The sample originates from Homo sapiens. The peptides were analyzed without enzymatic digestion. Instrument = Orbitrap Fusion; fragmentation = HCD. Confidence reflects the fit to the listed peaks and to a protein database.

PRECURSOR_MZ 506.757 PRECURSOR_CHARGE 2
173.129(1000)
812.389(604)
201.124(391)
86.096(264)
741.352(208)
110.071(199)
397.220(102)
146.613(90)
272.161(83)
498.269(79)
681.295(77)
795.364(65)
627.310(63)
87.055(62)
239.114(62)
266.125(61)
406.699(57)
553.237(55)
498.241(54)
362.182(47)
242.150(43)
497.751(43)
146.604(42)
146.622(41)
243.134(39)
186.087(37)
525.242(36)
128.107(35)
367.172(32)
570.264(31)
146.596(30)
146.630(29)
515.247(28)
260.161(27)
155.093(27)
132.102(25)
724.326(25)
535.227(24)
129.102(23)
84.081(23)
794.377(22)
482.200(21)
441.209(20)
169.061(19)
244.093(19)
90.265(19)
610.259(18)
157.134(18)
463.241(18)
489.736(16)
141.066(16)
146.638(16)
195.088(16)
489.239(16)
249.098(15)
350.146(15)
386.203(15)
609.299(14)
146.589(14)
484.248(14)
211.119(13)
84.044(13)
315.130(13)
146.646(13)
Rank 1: SLANETHQL - near certain
Chemical formula: C42H69N13O16
Calculated mass: 1011.4985 Da
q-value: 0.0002
Observed mass: 1011.499 Da
Peak annotations: 132.102 y1+, 260.161 y2+, 397.220 y3+, 498.269 y4+, 627.310 y5+, 741.352 y6+, 812.389 y7+, 406.699 y7++, 463.241 y8++, 201.124 b2+, 272.161 b3+, 386.203 b4+, 515.247 b5+, 441.209 b8++, 242.150 y2-H2O+, 243.134 y2-NH3+, 609.299 y5-H2O+, 724.326 y6-NH3+, 794.377 y7-H2O+, 795.364 y7-NH3+, 173.129 a2+, 497.751 prec-H2O++, 498.241 prec-NH3++, 186.087 AN internal, 211.119 TH-CO internal, 239.114 TH internal, 244.093 NE internal, 266.125 HQ internal, 315.130 ANE internal, 367.172 THQ internal, 482.200 NETH internal, 84.044 immonium E-H2O, 86.096 immonium L/I, 87.055 immonium N, 110.071 immonium H